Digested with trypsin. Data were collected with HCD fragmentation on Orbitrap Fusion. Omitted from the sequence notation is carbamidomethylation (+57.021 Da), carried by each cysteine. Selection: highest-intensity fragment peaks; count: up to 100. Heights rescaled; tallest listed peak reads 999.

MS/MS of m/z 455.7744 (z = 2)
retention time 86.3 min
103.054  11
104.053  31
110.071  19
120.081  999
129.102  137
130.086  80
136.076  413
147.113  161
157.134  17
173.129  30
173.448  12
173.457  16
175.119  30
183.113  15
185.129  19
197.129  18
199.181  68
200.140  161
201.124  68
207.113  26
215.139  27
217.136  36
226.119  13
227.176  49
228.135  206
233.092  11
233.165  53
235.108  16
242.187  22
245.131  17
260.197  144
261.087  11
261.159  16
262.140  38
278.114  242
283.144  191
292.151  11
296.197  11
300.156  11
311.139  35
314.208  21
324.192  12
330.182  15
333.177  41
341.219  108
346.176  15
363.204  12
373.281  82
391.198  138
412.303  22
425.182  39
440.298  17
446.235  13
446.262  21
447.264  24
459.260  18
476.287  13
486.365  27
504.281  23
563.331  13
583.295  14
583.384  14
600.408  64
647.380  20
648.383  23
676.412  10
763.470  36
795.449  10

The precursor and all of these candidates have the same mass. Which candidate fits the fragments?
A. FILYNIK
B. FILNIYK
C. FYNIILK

Option C: FYNIILK. The number of matched b and y ions is 4 for A, 3 for B and 8 for C.

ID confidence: 99%
Annotated peaks:
| m/z | ion |
|---|---|
| 147.113 | y1+ +K |
| 260.197 | y2+ +L |
| 373.281 | y3+ +I |
| 486.365 | y4+ +I |
| 600.408 | y5+ +N |
| 763.470 | y6+ +Y |
| 311.139 | b2+ +FY |
| 425.182 | b3+ +N |
| 129.102 | y1-H2O+ |
| 130.086 | y1-NH3+ |
| 242.187 | y2-H2O+ |
| 583.384 | y5-NH3+ |
| 283.144 | a2+ |
| 447.264 | p-NH3++ |
| 199.181 | int(II-CO) |
| 200.140 | int(NI-CO) |
| 227.176 | int(II) |
| 228.135 | int(NI) |
| 278.114 | int(YN) |
| 341.219 | int(NII) |
| 391.198 | int(YNI) |
| 504.281 | int(YNII) |
| 120.081 | Imm-F |
| 136.076 | Imm-Y |